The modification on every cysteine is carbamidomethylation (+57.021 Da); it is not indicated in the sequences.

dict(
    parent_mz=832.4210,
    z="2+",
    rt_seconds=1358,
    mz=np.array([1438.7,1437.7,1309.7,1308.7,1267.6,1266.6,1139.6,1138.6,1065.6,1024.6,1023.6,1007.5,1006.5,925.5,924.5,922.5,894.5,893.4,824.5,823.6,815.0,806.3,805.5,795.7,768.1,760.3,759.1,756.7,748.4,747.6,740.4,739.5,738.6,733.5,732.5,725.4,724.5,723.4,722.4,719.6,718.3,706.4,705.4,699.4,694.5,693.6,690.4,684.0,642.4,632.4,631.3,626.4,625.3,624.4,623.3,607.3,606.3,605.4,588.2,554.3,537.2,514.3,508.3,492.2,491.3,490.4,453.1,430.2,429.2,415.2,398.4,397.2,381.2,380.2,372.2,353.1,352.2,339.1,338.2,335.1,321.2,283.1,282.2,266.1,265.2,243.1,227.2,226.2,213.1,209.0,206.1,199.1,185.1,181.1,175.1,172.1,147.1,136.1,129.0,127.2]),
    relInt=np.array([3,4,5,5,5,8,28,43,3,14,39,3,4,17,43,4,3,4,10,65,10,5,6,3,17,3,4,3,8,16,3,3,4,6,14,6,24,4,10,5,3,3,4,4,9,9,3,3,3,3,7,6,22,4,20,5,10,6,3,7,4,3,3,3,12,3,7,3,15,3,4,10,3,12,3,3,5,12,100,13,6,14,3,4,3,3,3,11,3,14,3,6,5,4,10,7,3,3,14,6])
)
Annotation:
175.1,y1 +R
338.2,y2 +Y
453.1,y3 +D
554.3,y4 +T
625.3,y5 +A
724.5,y6 +V
924.5,y8 +TV
1023.6,y9 +V
1138.6,y10 +D
1266.6,y11 +K
1437.7,y13 +GN
768.1,y14++ +P
740.4,b7
606.3,b12++
321.2,y2-NH3
537.2,y4-NH3
1006.5,y9-NH3
209.0,b2-H2O
266.1,b3-H2O
380.2,b4-H2O
508.3,b5-H2O
623.3,b6-H2O
722.4,b7-H2O
922.5,b9-H2O
1308.7,b13-H2O
199.1,a2
136.1,imm(Y)
624.4,b6-H2O iso1
626.4,y5 iso1
725.4,y6 iso1
925.5,y8 iso1
1024.6,y9 iso1
1139.6,y10 iso1
1267.6,y11 iso1
1438.7,y13 iso1
Best candidate: EPGNKDVTVVATDYR, probability 0.99
Elemental formula: C71H114N20O26
Precursor mass error: +3.7 ppm
Share of listed intensity explained: 54%
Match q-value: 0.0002
Measured neutral mass: 1662.827 Da

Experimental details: Sample: Sus scrofa domesticus. Enzymatic digestion was performed using trypsin. Mass spectrometer: Orbitrap Fusion. Fragmentation method: HCD. The fragment scans are low resolution (about ±0.5 m/z).